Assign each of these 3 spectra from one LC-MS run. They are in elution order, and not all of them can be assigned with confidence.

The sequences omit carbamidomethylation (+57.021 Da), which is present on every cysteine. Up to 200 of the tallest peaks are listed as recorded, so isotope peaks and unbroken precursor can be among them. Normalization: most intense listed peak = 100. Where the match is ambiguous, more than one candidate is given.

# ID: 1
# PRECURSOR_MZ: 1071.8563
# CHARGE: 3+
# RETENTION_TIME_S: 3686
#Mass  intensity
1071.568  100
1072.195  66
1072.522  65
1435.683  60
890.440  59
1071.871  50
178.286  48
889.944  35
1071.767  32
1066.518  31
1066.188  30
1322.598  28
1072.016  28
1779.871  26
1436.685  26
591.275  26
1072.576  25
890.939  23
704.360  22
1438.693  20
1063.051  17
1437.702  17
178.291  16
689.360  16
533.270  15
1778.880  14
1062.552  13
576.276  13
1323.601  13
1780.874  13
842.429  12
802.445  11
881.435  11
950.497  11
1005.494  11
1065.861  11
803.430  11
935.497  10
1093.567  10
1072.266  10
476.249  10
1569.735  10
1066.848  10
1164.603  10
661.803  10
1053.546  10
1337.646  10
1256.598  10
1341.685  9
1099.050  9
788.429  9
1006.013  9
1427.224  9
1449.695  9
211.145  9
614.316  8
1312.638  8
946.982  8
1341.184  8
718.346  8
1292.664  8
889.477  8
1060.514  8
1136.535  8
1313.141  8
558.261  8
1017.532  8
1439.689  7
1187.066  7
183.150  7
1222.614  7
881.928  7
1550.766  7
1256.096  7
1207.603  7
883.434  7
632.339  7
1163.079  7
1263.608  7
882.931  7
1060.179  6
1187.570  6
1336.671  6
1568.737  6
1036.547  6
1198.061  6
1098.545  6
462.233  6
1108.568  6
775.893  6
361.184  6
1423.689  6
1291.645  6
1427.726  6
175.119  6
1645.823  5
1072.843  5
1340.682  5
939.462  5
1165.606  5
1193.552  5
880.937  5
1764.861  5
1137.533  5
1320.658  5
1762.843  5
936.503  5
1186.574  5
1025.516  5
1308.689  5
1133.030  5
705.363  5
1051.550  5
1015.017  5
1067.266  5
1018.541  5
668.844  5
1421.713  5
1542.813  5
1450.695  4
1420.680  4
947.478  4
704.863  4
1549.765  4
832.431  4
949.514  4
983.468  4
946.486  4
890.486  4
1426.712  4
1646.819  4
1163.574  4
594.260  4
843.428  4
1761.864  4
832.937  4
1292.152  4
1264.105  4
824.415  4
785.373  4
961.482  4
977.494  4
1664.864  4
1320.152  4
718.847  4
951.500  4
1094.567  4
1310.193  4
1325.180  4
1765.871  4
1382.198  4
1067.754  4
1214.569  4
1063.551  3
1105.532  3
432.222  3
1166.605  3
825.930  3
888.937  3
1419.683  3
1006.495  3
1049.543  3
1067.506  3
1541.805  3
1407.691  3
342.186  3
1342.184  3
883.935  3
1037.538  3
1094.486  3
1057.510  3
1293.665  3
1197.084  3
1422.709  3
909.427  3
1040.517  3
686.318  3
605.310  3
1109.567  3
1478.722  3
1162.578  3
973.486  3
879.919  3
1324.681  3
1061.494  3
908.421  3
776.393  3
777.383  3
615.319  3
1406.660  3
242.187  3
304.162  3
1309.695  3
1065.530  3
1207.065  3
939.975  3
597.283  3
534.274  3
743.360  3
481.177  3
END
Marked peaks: -
Potential peptides: unassigned

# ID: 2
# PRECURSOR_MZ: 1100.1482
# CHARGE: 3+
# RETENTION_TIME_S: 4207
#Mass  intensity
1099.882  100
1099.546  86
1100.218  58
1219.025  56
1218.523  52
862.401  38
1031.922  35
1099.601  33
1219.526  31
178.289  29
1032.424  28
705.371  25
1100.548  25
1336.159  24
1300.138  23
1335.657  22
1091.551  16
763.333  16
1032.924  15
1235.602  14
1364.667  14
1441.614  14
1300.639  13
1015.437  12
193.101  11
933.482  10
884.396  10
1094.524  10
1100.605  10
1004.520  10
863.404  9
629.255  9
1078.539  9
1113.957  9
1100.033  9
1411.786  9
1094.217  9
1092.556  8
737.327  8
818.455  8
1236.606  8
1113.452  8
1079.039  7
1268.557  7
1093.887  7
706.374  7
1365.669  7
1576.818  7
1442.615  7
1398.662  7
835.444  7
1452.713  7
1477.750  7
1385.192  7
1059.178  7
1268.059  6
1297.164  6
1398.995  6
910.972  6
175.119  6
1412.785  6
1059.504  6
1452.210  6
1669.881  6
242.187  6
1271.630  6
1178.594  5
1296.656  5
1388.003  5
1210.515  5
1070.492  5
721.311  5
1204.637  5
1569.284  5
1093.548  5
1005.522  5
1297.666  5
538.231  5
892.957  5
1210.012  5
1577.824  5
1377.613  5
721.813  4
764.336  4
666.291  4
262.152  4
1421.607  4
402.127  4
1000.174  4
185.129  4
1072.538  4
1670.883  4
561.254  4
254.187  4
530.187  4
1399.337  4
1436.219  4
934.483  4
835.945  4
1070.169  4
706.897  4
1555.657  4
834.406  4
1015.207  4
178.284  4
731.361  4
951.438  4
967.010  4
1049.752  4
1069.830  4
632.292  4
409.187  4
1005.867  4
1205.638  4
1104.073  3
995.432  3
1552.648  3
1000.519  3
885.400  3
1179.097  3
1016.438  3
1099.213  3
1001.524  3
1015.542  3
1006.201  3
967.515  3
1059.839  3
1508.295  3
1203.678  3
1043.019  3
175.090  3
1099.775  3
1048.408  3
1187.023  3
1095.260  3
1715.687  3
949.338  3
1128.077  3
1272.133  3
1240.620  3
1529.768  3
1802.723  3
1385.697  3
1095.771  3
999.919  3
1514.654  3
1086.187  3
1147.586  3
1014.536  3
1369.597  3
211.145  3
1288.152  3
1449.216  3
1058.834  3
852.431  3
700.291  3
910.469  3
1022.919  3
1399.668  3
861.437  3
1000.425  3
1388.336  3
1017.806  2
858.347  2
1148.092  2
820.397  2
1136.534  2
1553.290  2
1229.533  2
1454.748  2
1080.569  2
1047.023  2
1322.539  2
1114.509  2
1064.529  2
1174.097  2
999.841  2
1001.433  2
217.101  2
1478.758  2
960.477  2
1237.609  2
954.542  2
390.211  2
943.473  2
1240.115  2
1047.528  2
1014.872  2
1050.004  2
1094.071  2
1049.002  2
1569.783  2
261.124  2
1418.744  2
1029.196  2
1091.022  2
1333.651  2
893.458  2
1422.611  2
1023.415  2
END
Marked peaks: y1 +R = 175.119, y3 +SM(ox) = 409.187, y4 +E = 538.231, y5 +Q = 666.291, y6 +A = 737.327, y7 +F = 884.396, y8 +M = 1015.437, y9 +V = 1114.509, y10 +D = 1229.533, y12 +PD = 1441.614, y12²⁺ = 721.311, y13 +N = 1555.657, y14 +C = 1715.687, y14²⁺ = 858.347, y15 +S = 1802.723, y17²⁺ +PY = 1031.922, y18²⁺ +Y = 1113.452, y20²⁺ +PL = 1218.523, y21²⁺ +V = 1268.059, b5 = 561.254, b6 +A = 632.292, b7 +M = 763.333, b8 +V = 862.401, b10 +PL = 1072.538, b11 +Y = 1235.602, y7-CH4SO = 820.397, y8-CH4SO = 951.438, y12-CH4SO = 1377.613, y17-CH4SO²⁺ = 999.919, y17-H2O²⁺ = 1022.919, y20-NH3²⁺ = 1210.012, a8 = 834.406, y12²⁺ iso1 = 721.813, b7 iso1 = 764.336, b8 iso1 = 863.404, y7 iso1 = 885.400, y17-CH4SO²⁺ iso1 = 1000.425, y8 iso1 = 1016.438, y17-H2O²⁺ iso1 = 1023.415, y17²⁺ iso1 = 1032.424, y17²⁺ iso2 = 1032.924, y18²⁺ iso1 = 1113.957, y20-NH3²⁺ iso1 = 1210.515, y20²⁺ iso1 = 1219.025, y20²⁺ iso2 = 1219.526, b11 iso1 = 1236.606, b11 iso2 = 1237.609, y21²⁺ iso1 = 1268.557, y12 iso1 = 1442.615
Potential peptides:
- VGCMLAMVPLYPYSCNPDDVMFAQESM(ox)R as its M+1 isotope (0.99)
Theoretical neutral mass: 3296.4143 Da; Matched intensity: 32%; Bond coverage: 19 of 27

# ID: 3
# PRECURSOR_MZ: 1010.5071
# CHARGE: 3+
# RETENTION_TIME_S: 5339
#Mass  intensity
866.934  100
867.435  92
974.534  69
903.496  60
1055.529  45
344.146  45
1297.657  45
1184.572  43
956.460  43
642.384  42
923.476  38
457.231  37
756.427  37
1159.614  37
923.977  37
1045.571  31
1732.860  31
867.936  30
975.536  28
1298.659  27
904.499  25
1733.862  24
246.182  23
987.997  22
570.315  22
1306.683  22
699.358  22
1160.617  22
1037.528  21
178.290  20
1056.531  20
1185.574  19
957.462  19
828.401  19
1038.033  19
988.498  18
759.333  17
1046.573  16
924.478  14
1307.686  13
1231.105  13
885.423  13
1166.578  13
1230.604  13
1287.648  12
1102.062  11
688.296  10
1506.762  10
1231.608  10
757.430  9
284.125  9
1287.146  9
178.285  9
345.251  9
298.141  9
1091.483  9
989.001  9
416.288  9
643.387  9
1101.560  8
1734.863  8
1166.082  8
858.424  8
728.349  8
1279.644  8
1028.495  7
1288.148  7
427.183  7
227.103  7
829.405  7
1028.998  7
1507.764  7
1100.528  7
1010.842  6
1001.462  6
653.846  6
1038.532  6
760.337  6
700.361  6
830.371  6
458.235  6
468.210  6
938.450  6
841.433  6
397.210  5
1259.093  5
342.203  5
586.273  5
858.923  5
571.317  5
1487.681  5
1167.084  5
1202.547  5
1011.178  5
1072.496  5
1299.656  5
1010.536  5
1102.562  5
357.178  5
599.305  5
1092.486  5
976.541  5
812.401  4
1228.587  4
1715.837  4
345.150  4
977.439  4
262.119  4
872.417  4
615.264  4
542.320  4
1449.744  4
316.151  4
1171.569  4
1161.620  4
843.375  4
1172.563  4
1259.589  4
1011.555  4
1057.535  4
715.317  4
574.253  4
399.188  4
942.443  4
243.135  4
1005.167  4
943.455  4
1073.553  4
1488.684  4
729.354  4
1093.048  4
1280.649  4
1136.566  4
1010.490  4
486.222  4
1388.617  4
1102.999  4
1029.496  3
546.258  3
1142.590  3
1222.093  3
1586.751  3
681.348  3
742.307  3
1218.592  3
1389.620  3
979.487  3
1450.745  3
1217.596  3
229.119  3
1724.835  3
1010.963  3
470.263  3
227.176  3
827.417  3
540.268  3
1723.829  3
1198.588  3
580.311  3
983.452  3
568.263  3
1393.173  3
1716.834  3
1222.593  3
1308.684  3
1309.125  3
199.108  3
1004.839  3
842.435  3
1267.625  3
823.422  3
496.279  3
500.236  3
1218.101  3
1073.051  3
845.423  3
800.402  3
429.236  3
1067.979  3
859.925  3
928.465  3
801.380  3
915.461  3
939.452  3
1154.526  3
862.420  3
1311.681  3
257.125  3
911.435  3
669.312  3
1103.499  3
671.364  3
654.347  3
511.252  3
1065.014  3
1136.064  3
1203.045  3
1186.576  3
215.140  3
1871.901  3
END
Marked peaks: y2 +VK = 246.182, y3 +V = 345.251, y4 +A = 416.288, y6 +PE = 642.384, y7 +N = 756.427, y8 +F = 903.496, y9 +A = 974.534, y10 +A = 1045.571, y11 +N = 1159.614, y11²⁺ = 580.311, y12 +F = 1306.683, y12²⁺ = 653.846, y13 +E(me) = 1449.744, y14 +G = 1506.762, y16 +PE = 1732.860, y16²⁺ = 866.934, y17²⁺ +L = 923.476, y18²⁺ +E = 987.997, y19²⁺ +V = 1037.528, y20²⁺ +A = 1073.051, y21²⁺ +G = 1101.560, y22²⁺ +E = 1166.082, y23²⁺ +E = 1230.604, y24²⁺ +L = 1287.146, b3 +DDL = 344.146, b4 +L = 457.231, b5 +L = 570.315, b6 +E = 699.358, b7 +E = 828.401, b8 +G = 885.423, b9 +A = 956.460, b10 +V = 1055.529, b11 +E = 1184.572, b12 +L = 1297.657, b16 = 1723.829, y11-NH3 = 1142.590, y16-NH3 = 1715.837, y16-NH3²⁺ = 858.424, y18-NH3²⁺ = 979.487, y21-NH3²⁺ = 1093.048, y23-NH3²⁺ = 1222.093, b6-H2O = 681.348, b9-H2O = 938.450, b12-H2O = 1279.644, a3 = 316.151, a4 = 429.236, a5 = 542.320, a6 = 671.364, a7 = 800.402, a9 = 928.465, precursor-NH3³⁺ = 1004.839, int. PE-CO = 199.108, int. LE-CO = 215.140, int. PE = 227.103, int. LL = 227.176, int. DL = 229.119, int. LE = 243.135, int. NAA = 257.125, int. FN = 262.119, int. PEG = 284.125, int. PEA = 298.141, int. DLL = 342.203, int. EGAV = 357.178, int. LPEG = 397.210, int. PEGE(me) = 427.183, int. PEAVV = 496.279, int. PEGE(me)F = 574.253, int. PEGE(me)FN = 688.296, b3 iso1 = 345.150, b4 iso1 = 458.235, b5 iso1 = 571.317, y6 iso1 = 643.387, y12²⁺ iso1 = 654.347, b6 iso1 = 700.361, y7 iso1 = 757.430, b7 iso1 = 829.405, y16-NH3²⁺ iso1 = 858.923, y16²⁺ iso1 = 867.435, y16²⁺ iso2 = 867.936, y8 iso1 = 904.499, y17²⁺ iso1 = 923.977, y17²⁺ iso2 = 924.478, b9-H2O iso1 = 939.452, b9 iso1 = 957.462, y9 iso1 = 975.536, y9 iso2 = 976.541, y18²⁺ iso1 = 988.498, y18²⁺ iso2 = 989.001, precursor-NH3³⁺ iso1 = 1005.167, y19²⁺ iso1 = 1038.033, y19²⁺ iso2 = 1038.532, y10 iso1 = 1046.573, b10 iso1 = 1056.531, b10 iso2 = 1057.535, y20²⁺ iso1 = 1073.553, y21²⁺ iso1 = 1102.062, y21²⁺ iso2 = 1102.562, y11 iso1 = 1160.617, y11 iso2 = 1161.620, y22²⁺ iso1 = 1166.578, y22²⁺ iso2 = 1167.084, b11 iso1 = 1185.574, b11 iso2 = 1186.576, y23-NH3²⁺ iso1 = 1222.593, y23²⁺ iso1 = 1231.105, y23²⁺ iso2 = 1231.608, b12-H2O iso1 = 1280.649, y24²⁺ iso1 = 1287.648, y24²⁺ iso2 = 1288.148, b12 iso1 = 1298.659, b12 iso2 = 1299.656, y12 iso1 = 1307.686, y12 iso2 = 1308.684, y13 iso1 = 1450.745, y14 iso1 = 1507.764, y16-NH3 iso1 = 1716.834, b16 iso1 = 1724.835, y16 iso1 = 1733.862, y16 iso2 = 1734.863
Potential peptides:
- DDLLLEEGAVELPEGE(me)FNAAFNPEAVVK (0.90)
Theoretical neutral mass: 3028.4917 Da; Matched intensity: 83%; Bond coverage: 22 of 27

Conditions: The sample is from Escherichia coli. Whole-cell cross-linking of E. coli, RpoB pull-down, digestion, peptide size-exclusion chromatography fractionation; LC-MS/MS on Orbitrap Fusion Lumos. Sample details: fraction: peptide SEC fraction 6. The digestion used trypsin. Instrument: Orbitrap Fusion Lumos; fragmentation: HCD.